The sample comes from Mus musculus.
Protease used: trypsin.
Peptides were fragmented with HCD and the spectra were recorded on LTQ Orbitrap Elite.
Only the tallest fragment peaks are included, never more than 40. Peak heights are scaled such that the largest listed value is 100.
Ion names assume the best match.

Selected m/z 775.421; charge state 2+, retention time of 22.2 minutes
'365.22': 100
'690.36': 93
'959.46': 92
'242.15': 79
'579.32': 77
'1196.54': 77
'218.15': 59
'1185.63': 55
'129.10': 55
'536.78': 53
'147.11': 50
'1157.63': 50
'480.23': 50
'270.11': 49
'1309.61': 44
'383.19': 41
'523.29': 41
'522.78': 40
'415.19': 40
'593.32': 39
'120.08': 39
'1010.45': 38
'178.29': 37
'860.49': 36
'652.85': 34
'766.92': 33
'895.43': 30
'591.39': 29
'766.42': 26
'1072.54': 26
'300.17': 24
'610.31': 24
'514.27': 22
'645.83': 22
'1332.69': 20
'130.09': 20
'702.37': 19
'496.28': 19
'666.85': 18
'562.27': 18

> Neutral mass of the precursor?
Subtract 1.00728 from the m/z and multiply the result by 2: 1548.827 Da.

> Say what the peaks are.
{"147.11": "y1 +K", "218.15": "y2 +A", "365.22": "y3 +F", "591.39": "y5 +LI", "860.49": "y8 +PGD", "300.17": "b2 +[+42.0106]-TR", "415.19": "b3 +D", "562.27": "b4 +F", "690.36": "b5 +K", "959.46": "b8 +PGD", "480.23": "b8++", "1072.54": "b9 +L", "536.78": "b9++", "1185.63": "b10 +I", "593.32": "b10++", "1332.69": "b11 +F", "666.85": "b11++", "702.37": "b12++ +A", "129.10": "y1-H2O", "130.09": "y1-NH3", "1157.63": "a10", "766.42": "precursor-H2O++", "766.92": "precursor-NH3++", "270.11": "int PGD", "383.19": "int PGDL", "496.28": "int PGDLI", "120.08": "immonium F"}

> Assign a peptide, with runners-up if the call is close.
- [+42.0106]-TRDFKPGDLIFAK | 99%

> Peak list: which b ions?
b2, b3, b4, b5, b8, b9, b10, b11 and b12.